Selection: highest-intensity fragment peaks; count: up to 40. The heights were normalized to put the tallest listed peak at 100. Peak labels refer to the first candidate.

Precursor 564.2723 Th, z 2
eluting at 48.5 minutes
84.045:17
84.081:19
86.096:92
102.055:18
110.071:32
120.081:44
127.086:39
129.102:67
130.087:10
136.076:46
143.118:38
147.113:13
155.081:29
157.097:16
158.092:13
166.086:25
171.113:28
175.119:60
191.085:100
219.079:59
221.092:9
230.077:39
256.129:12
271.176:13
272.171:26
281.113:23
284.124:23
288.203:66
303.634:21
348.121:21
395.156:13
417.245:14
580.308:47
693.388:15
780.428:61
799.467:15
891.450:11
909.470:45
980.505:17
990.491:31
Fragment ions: 175.119 -> y1 | 288.203 -> y2 | 417.245 -> y3 | 580.308 -> y4 | 693.388 -> y5 | 780.428 -> y6 | 909.470 -> y7 | 980.505 -> y8 | 219.079 -> b2 | 348.121 -> b3 | 158.092 -> y1-NH3 | 271.176 -> y2-NH3 | 891.450 -> y7-H2O | 155.081 -> b2-CH4SO | 284.124 -> b3-CH4SO | 191.085 -> a2 | 84.045 -> imm. E-H2O | 86.096 -> imm. L/I | 102.055 -> imm. E | 136.076 -> imm. Y
First choice: M(ox)AESLYEIR (99%)
Modified residues: oxidation on M1
Theoretical neutral mass: 1126.5329 Da
Error: -2.5 ppm
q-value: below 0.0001
Protein: Transmembrane 9 superfamily member 1 (TM9SF1, O15321)
Measured neutral mass: 1126.530 Da
Stretches of unproven order: none

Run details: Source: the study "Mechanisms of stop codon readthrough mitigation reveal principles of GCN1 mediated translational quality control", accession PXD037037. Species in the dataset: Caenorhabditis elegans and Homo sapiens. The protease here was trypsin. Spectra from Q Exactive HF, fragmentation method HCD.